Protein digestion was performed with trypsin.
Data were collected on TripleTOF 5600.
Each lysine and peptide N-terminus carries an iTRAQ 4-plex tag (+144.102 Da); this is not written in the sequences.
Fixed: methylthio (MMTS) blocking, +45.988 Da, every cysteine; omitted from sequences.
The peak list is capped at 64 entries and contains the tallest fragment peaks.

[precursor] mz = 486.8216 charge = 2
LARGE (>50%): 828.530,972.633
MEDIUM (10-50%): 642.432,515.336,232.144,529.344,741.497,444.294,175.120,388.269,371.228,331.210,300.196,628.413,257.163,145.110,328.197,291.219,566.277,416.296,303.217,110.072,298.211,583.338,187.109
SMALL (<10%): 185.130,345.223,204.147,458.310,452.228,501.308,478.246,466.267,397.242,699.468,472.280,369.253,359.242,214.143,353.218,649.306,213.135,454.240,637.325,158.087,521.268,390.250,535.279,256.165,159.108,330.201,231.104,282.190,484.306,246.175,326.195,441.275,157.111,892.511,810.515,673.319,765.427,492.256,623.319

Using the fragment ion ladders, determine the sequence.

The precursor appears at m/z 486.8216 with charge 2+; its neutral mass is 971.629 Da.

Beginning at water plus a proton (19.018), read the y ions from the C-terminus:
y1 175.120: +156.102 = R
y3 345.223: +170.103 = a gap (could be A + V, or G + L/I, in either order)
y4 458.310: +113.087 = L/I
y5 529.344: +71.034 = A
y6 642.432: +113.088 = L/I
y7 741.497: +99.065 = V
Step from the final y ion to the whole peptide (MH+): 231.14 = S with the terminal +144.10

b ladder, starting at 1.007 for a proton, read from the N-terminus:
b1 232.144: +231.137 = S with the terminal +144.10
b2 331.210: +99.066 = V
b3 444.294: +113.084 = L/I
b4 515.336: +71.042 = A
b5 628.413: +113.077 = L/I
From: last b ion; to: whole peptide (MH+ - H2O); difference: 326.21 = residues not identified by this step

These steps get as far as SVLAL<gap 170.103>R, leaving the gaps open. Each L may be isoleucine.

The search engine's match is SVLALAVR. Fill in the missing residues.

170.103 = AV (calculated 170.106)
The peptide's calculated mass is 971.625 Da.

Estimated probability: 0.99
What each peak is:
* 175.120 = y1
* 345.223 = y3
* 458.310 = y4
* 529.344 = y5
* 642.432 = y6
* 741.497 = y7
* 232.144 = b1
* 331.210 = b2
* 444.294 = b3
* 515.336 = b4
* 628.413 = b5
* 257.163 = y2-NH3
* 328.197 = y3-NH3
* 441.275 = y4-NH3
* 204.147 = a1
* 303.217 = a2
* 416.296 = a3
* 972.633 = prec
* 256.165 = internal ALA
* 298.211 = internal LAL
* 369.253 = internal LALA
* 145.110 = intact tag